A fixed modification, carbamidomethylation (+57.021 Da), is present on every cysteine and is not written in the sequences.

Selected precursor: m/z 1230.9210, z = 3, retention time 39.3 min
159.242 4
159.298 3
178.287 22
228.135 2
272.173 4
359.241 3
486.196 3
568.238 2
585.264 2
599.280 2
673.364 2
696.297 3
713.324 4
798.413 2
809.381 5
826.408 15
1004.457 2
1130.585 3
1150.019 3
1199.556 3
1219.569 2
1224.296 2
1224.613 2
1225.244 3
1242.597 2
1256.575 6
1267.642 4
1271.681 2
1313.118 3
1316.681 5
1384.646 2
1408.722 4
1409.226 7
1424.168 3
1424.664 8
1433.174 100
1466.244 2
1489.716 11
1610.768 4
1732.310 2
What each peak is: 359.241 y3 | 673.364 y6 | 1130.585 y10 | 1267.642 y11 | 1004.457 y17(2+) | 1150.019 y19(2+) | 1199.556 y20(2+) | 1256.575 y21(2+) | 1313.118 y22(2+) | 1384.646 y23(2+) | 1433.174 y24(2+) | 1489.716 y25(2+) | 1610.768 y27(2+) | 1732.310 y29(2+) | 228.135 b2 | 585.264 b5 | 713.324 b6 | 826.408 b7 | 1424.168 y24-H2O(2+) | 1424.664 y24-NH3(2+) | 568.238 b5-NH3 | 696.297 b6-NH3 | 809.381 b7-NH3 | 798.413 a7 | 1225.244 p-NH3(3+) | 486.196 int. QDQN
Match: VQDQNQIPE(+14.02)LNVYQCGTYQMHSLQEAQDIAR [0.90]
Modified residues: methylation on E9
Calculated monoisotopic mass: 3689.7202 Da
Precursor mass error: +5.7 ppm
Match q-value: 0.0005
Organism: Escherichia coli
Observed mass: 3689.741 Da
Stretches of unproven order: V1-Q2, D3-Q4, Y13-Q14, C15-M20, S22-E25, A26-D28, I29-R31

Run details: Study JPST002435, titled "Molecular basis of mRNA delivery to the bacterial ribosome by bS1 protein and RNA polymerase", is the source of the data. The sample was taken from Escherichia coli. The study examines how the 30S ribosomal subunit is recruited to mRNAs by ribosomal protein bS1 and RNA polymerase, combining cryo-EM, single-molecule fluorescence and whole-cell cross-linking mass spectrometry. These runs are peptide size-exclusion fractions of one cross-linked E. coli sample enriched by RNA polymerase (RpoB) pull-down, each injected once or twice. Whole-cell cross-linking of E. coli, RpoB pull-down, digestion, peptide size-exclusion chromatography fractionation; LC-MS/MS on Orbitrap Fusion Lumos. Conditions of this sample: fraction: peptide SEC fraction 6. Proteins were digested with trypsin. Setup: Orbitrap Fusion Lumos, HCD.